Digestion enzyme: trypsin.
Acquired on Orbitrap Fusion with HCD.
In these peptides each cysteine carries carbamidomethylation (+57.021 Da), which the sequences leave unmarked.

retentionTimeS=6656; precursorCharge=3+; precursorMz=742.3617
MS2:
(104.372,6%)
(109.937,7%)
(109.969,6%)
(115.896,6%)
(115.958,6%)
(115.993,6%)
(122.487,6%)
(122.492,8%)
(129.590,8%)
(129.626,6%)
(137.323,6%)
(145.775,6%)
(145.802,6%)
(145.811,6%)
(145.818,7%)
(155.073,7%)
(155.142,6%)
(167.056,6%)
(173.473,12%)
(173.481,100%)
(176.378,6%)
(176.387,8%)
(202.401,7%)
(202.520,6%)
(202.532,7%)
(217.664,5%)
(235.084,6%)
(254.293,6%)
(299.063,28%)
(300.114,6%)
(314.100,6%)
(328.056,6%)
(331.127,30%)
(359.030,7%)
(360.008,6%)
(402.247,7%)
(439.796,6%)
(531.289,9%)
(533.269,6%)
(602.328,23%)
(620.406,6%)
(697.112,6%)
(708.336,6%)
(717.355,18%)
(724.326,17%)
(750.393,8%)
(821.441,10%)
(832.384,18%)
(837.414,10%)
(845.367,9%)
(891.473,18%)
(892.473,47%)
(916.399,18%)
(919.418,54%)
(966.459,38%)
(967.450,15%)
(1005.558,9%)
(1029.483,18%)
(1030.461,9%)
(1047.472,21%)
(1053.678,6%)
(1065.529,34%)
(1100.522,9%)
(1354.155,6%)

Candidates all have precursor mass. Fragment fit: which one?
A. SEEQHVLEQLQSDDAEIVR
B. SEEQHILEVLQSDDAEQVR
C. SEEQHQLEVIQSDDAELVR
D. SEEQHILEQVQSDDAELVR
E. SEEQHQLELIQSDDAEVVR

SEEQHILEVLQSDDAEQVR, option B. Count the b and y ions that match: 0 for A, 12 for B, 0 for C, 3 for D and 0 for E.

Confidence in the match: very high
Peak labels: y8 = 919.418, b8 = 966.459, b9 = 1065.529, int(QSD) = 331.127, y5 = 602.328, y9 = 1047.472, y7 = 832.384, y6 = 717.355, b6 = 724.326, b17-H2O++ = 967.450, b7 = 837.414, y4 = 531.289, y9-NH3 = 1030.461, y3 = 402.247, b9++ = 533.269